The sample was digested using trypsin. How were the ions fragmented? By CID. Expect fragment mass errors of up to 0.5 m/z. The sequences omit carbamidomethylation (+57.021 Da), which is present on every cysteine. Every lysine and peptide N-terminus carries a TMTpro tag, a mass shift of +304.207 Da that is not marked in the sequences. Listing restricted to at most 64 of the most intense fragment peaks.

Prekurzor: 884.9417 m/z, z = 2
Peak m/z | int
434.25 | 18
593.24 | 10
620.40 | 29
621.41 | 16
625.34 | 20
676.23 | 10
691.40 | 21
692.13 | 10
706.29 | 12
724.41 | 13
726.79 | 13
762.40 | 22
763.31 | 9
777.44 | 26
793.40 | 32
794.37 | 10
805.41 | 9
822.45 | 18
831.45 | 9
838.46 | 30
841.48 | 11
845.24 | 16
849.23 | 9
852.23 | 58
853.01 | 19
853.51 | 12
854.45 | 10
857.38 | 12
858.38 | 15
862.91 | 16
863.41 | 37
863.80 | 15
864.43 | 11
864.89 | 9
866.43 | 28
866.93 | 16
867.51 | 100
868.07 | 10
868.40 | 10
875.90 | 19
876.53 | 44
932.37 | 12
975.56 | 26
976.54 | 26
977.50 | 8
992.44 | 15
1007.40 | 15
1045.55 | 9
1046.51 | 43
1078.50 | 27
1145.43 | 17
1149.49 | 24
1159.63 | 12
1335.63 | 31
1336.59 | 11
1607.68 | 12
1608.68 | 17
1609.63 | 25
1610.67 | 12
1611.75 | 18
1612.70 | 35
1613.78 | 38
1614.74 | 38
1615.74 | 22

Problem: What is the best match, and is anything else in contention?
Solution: EWAATETSSQQAR
P(correct): 0.99

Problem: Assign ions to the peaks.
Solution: 863.41: b5; 1335.63: y12; 620.40: b2; 1078.50: y10; 777.44: y7; 1149.49: y11; 762.40: b4; 691.40: b3; 875.90: parent-H2O²⁺; 434.25: b1; 1007.40: y9; 992.44: b6; 1336.59: y12 13C; 676.23: y6; 763.31: b4 13C

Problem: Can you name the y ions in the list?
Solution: y6, y7, y9, y10, y11 and y12.

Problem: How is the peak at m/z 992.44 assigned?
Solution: The ion at m/z 992.44 is b6, corresponding to the first 6 residues (EWAATE), charge 1+.

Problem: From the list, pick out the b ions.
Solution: b1, b2, b3, b4, b5 and b6.

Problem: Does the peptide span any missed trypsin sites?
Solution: Zero.